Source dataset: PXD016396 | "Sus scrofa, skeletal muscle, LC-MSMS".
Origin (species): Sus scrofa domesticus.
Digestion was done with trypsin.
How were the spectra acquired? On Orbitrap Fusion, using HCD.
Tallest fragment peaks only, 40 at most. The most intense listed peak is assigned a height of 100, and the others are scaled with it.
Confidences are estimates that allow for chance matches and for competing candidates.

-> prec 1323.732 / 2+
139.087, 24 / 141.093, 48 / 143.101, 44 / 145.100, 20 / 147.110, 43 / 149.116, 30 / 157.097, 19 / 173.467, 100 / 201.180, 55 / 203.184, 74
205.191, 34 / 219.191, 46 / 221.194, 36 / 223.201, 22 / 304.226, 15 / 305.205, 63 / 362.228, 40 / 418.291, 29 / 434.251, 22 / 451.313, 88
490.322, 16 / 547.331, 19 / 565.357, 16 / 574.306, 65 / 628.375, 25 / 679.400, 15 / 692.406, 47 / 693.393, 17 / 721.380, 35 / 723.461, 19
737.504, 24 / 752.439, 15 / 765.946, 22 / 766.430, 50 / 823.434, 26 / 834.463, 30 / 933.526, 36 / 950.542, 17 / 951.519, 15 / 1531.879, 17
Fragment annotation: b(1) 418.291, y(1) 451.313, b(2) 547.331, y(2) 565.357, y(3) 679.400, y(11)-H2O^2 765.946, y(4) 766.430, b(4) 823.434, y(6)-NH3 933.526, y(6) 950.542, b(5) 951.519
Candidate: [iTRAQ8plex]-IEFEQFLPM[Oxidation]LQAISNNK[iTRAQ8plex]
Confidence: probable
Not ruled out: none in contention
Mods: an iTRAQ 8-plex tag on the N-terminus, oxidation on M9 and an iTRAQ 8-plex tag on K17; Chemical formula: C106[13C]14H192N28[15N]2O34S; Bond coverage: 9 of 16; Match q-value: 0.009; Precursor neutral mass: 2645.449 Da